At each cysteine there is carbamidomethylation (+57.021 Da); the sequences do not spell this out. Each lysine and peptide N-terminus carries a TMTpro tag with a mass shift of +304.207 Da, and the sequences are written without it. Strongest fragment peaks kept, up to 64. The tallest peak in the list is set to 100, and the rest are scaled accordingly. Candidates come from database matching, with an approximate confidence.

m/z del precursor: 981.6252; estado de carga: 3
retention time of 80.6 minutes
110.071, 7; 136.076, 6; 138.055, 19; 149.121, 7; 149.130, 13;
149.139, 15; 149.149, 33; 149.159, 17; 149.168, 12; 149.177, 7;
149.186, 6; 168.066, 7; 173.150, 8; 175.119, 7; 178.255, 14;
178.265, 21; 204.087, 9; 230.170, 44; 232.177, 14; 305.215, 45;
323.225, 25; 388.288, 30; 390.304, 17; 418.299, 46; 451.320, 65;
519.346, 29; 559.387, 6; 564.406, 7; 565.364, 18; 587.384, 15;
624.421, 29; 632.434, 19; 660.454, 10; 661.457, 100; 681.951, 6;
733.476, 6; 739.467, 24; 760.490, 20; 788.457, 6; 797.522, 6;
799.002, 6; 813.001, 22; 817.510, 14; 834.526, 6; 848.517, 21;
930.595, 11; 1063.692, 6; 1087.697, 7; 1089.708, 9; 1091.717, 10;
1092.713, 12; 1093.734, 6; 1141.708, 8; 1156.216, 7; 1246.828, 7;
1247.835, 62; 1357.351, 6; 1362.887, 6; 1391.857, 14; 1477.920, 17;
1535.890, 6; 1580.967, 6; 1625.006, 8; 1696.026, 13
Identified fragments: 451.320 y1, 564.406 y2, 661.457 y3, 1247.835 y6, 624.421 y6(2+), 733.476 y8(2+), 1580.967 y9, 1156.216 y13(2+), 418.299 b1, 519.346 b2, 632.434 b3, 760.490 b4, 817.510 b5, 930.595 b6, 1362.887 b7, 681.951 b7(2+), 1477.920 b8, 739.467 b8(2+), 1625.006 b9, 813.001 b9(2+), 1696.026 b10, 848.517 b10(2+), 1141.708 b13(2+), 390.304 a1, 587.384 PGK internal, 797.522 PGKPL internal, 305.215 whole tag
Top candidate: LTIQGLKDFAPGKPLK
Estimated probability: 99%
Molecular formula: C113[13C]28H236N24[15N]8O33
Precursor error: +2.1 ppm
Intensity explained: 58%
Cleavages seen: 13 of 15
Species: Mus musculus
Residues whose order the peaks leave open: P11-K13

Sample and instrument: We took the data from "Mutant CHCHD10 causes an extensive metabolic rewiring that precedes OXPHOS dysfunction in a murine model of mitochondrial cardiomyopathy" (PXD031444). The sample material stems from Mus musculus. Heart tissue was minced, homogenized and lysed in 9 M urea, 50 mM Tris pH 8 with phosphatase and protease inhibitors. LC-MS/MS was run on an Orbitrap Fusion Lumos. Experimental condition: material: heart. Cleaved with trypsin. Acquired on Orbitrap Fusion Lumos with HCD.